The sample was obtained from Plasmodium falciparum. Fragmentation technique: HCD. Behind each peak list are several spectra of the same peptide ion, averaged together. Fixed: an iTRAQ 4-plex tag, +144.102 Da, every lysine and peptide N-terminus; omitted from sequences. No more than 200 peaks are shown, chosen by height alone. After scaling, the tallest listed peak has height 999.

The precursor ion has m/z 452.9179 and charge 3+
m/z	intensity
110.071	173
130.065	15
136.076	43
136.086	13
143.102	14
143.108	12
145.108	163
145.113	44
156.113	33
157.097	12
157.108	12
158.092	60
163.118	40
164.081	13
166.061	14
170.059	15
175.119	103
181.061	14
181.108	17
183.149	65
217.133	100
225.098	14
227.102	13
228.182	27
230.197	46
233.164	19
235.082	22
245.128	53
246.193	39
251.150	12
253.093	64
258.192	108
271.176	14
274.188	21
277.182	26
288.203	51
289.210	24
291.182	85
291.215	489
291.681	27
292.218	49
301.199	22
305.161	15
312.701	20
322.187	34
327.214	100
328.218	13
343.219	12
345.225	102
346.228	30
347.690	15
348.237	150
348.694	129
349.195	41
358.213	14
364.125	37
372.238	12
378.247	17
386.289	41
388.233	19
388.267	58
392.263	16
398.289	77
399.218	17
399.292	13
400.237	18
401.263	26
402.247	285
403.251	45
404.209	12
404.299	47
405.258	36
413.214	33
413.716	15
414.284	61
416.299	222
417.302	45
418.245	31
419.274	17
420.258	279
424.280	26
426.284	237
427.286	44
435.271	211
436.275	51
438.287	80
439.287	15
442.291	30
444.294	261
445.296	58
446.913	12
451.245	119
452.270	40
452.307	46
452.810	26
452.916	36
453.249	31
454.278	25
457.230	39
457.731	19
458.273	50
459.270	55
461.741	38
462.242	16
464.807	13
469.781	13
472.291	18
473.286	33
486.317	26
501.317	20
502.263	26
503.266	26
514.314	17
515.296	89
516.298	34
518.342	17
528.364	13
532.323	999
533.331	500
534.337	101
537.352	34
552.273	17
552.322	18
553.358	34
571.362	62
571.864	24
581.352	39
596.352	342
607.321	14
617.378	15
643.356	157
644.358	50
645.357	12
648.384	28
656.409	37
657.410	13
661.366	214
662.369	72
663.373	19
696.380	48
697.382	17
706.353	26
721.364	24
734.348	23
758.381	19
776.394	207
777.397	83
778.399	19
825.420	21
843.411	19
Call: LSVHDEPFLR (firm, 99%)
Modifications: only the fixed ones | Elemental formula: C59[13C]3H97N16[15N]O17 | Intensity explained: 59% | Backbone bonds with an ion: 9 of 9 | Residues whose order the peaks leave open: none
Matched peaks: 110.07 H immonium; 145.11 tag ion; 157.11 y1-H2O; 158.09 y1-NH3; 175.12 y1; 217.13 internal PF-CO; 225.10 internal HD-CO; 227.10 internal EP; 230.20 a1; 245.13 internal PF; 253.09 internal HD; 258.19 b1; 271.18 y2-NH3; 288.20 y2; 291.18 b4++; 291.68 b4++ iso1; 305.16 y7+++; 327.21 b2-H2O; 328.22 b2-H2O iso1; 345.23 b2; 346.23 b2 iso1; 348.69 b5++; 349.20 b5++ iso1; 358.21 internal PFL; 404.21 b6-H2O++; 413.21 b6++; 413.72 b6++ iso1; 416.30 a3; 417.30 a3 iso1; 418.25 y3-NH3; 426.28 b3-H2O; 427.29 b3-H2O iso1; 435.27 y3; 436.28 y3 iso1; 444.29 b3; 445.30 b3 iso1; 446.91 precursor-H2O+++; 452.92 precursor+++; 453.25 precursor+++ iso1; 457.23 y7++; 457.73 y7++ iso1; 461.74 b7++; 462.24 b7++ iso1; 514.31 y4-H2O; 515.30 y4-NH3; 516.30 y4-NH3 iso1; 532.32 y4; 533.33 y4 iso1; 534.34 y4 iso2; 553.36 a4; 581.35 b4; 643.36 y5-H2O; 644.36 y5-H2O iso1; 645.36 y5-H2O iso2; 661.37 y5; 662.37 y5 iso1; 663.37 y5 iso2; 696.38 b5; 697.38 b5 iso1; 758.38 y6-H2O; 776.39 y6; 777.40 y6 iso1; 778.40 y6 iso2; 825.42 b6